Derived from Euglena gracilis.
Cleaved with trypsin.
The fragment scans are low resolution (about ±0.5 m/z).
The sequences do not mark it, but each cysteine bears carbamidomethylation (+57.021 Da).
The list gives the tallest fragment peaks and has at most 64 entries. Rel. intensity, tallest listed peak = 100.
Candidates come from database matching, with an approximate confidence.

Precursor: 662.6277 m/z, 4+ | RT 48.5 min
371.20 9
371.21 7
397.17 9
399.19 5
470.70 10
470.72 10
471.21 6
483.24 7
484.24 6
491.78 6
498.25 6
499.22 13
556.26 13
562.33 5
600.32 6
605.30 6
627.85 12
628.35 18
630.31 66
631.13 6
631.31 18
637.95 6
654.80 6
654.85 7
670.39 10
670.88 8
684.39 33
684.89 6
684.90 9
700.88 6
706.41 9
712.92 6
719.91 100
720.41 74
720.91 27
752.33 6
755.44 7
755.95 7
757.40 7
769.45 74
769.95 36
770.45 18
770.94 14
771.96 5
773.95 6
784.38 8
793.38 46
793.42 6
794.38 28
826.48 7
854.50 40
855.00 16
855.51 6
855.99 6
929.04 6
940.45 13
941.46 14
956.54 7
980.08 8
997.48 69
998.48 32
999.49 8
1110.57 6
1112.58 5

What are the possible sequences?
LKELKNGRLAMIAVLGFYFQHAK, probability 0.99

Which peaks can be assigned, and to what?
[(483.24, "y(4)"), (630.31, "y(5)"), (793.38, "y(6)"), (397.17, "y(6) 2+"), (940.45, "y(7)"), (997.48, "y(8)"), (499.22, "y(8) 2+"), (1110.57, "y(9)"), (371.20, "b(3)"), (628.35, "b(11) 2+"), (684.39, "b(12) 2+"), (719.91, "b(13) 2+"), (769.45, "b(14) 2+"), (854.50, "b(16) 2+"), (470.70, "y(7) 2+ or b(8) 2+"), (631.13, "y(5) isotope"), (998.48, "y(8) isotope")]

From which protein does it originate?
Chloroplast light-harvesting complex I protein (Lhca9, A8HPE0), residues 108 to 130.